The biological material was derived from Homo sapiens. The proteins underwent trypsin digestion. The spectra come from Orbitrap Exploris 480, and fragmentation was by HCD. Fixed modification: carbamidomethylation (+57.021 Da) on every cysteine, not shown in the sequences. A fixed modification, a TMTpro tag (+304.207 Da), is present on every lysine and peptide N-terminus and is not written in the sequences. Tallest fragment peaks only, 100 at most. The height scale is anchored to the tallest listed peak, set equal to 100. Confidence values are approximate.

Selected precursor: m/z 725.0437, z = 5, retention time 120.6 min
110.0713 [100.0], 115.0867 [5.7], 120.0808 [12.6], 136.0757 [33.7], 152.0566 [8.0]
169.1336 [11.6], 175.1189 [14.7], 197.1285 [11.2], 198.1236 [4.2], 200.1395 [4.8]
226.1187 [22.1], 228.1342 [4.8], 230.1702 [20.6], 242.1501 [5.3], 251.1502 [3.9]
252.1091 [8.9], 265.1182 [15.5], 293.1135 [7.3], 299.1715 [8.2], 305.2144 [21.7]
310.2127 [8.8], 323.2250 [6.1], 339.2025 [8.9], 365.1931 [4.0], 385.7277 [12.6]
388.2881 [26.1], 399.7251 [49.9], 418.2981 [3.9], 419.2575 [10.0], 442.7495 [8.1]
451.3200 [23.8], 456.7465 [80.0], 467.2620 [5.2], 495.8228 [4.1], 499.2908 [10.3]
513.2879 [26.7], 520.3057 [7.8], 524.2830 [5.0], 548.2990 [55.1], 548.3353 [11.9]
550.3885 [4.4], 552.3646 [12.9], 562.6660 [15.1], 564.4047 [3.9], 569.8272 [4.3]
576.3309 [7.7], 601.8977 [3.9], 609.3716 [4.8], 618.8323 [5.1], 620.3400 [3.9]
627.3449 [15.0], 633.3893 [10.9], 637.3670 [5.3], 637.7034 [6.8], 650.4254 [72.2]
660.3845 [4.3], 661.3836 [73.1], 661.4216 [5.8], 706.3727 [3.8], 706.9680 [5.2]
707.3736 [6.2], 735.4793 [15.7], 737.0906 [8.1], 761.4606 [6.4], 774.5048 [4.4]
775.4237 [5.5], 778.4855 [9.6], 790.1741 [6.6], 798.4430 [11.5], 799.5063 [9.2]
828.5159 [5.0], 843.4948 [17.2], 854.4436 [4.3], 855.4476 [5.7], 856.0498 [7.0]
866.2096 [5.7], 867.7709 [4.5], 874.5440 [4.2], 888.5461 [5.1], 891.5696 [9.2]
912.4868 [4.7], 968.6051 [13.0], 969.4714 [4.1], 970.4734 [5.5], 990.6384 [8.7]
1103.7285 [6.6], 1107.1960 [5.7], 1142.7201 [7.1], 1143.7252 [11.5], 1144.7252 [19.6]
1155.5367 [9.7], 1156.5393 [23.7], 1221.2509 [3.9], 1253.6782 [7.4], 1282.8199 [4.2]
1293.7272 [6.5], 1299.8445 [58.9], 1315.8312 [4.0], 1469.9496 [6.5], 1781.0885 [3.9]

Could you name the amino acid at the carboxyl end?
That is arginine (R).

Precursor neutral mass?
3620.182 Da, which is the difference m/z − 1.00728 multiplied by 5.

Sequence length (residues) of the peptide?
It contains 24 residues.

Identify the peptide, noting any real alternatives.
NELHNLLDKPQLQGIPVLVLGNKR
ID confidence: 99%

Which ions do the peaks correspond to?
mz,ion
110.0713,immonium H
169.1336,int. PV-CO
175.1189,y1
197.1285,int. PV
198.1236,int. PQ-CO
200.1395,int. NL-CO
226.1187,int. PQ
228.1342,int. NL
242.1501,int. QL
251.1502,int. LH
252.1091,int. HN
299.1715,int. LQG
305.2144,cleaved tag
310.2127,int. IPV
339.2025,int. PQL
365.1931,int. LHN
399.7251,b4^2
419.2575,b1
456.7465,b5^2
467.2620,int. PQLQ
495.8228,y6^2
513.2879,b6^2
520.3057,a2
524.2830,int. PQLQG
548.2990,b2
548.3353,int. DK
552.3646,y7^2
562.6660,b9^3
569.8272,b7^2
601.8977,y8^2
618.8323,b8-NH3^2
627.3449,b8^2
633.3893,a3
637.3670,int. PQLQGI
637.7034,b11^3
650.4254,y9^2
661.3836,b3
661.4216,int. LDK
706.9680,y10^2
735.4793,y11^2
737.0906,b14^3
761.4606,y4-NH3
774.5048,int. LLDK
778.4855,y4
790.1741,y16^3
798.4430,b4
799.5063,y12^2
828.5159,y17^3
843.4948,b9^2
856.0498,y13^2
866.2096,y18^3
874.5440,y5-NH3
891.5696,y5
912.4868,b5
968.6051,y15^2
990.6384,y6
1103.7285,y7
1253.6782,b8
1282.8199,y9-NH3
1299.8445,y9
1469.9496,y11

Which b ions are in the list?
b1, b2, b3, b4, b5, b6, b7, b8, b9, b11 and b14.

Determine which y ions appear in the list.
y1, y4, y5, y6, y7, y8, y9, y10, y11, y12, y13, y15, y16, y17 and y18.

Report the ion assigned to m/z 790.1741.
Ion: y16^3. m/z: 790.1741. Corresponds to the last 16 residues (KPQLQGIPVLVLGNKR), charge 3+.

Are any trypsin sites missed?
Yes, 1: after K23.